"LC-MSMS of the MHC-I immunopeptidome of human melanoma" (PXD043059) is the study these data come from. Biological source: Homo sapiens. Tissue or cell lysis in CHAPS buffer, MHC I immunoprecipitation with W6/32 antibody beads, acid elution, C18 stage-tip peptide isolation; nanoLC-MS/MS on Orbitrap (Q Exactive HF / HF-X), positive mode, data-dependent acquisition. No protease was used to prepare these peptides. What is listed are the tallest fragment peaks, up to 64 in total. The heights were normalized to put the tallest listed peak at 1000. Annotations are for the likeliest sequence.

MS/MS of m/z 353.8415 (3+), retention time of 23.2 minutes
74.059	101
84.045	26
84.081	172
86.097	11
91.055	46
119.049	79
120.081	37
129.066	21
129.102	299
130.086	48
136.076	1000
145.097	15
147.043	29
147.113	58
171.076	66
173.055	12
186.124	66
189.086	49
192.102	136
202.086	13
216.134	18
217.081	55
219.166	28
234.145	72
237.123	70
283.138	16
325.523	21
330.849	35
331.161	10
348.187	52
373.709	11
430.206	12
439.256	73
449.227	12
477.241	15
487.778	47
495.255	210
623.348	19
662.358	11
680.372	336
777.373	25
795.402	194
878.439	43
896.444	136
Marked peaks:
147.113,y1 +K
74.059,y1(2+)
234.145,y2 +S
348.187,y3 +N
495.255,y4 +F
623.348,y5 +K
680.372,y6 +G
795.402,y7 +D
896.444,y8 +T
283.138,b5(2+)
129.102,y1-H2O
130.086,y1-NH3
216.134,y2-H2O
331.161,y3-NH3
477.241,y4-H2O
662.358,y6-H2O
878.439,y8-H2O
237.123,a2
173.055,DG internal
186.124,GK internal
189.086,TD-CO internal
217.081,TD internal
84.081,immonium K-NH3
120.081,immonium F
136.076,immonium Y
Candidate: YTDGKFNSK [99%]
Modified residues: none; Precursor error: -0.6 ppm; Bond coverage: 8 of 8; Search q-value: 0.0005; Protein: Ras-related protein Rab-27A (RAB27A, P51159); Taxon: Homo sapiens; Order not shown by the fragments: none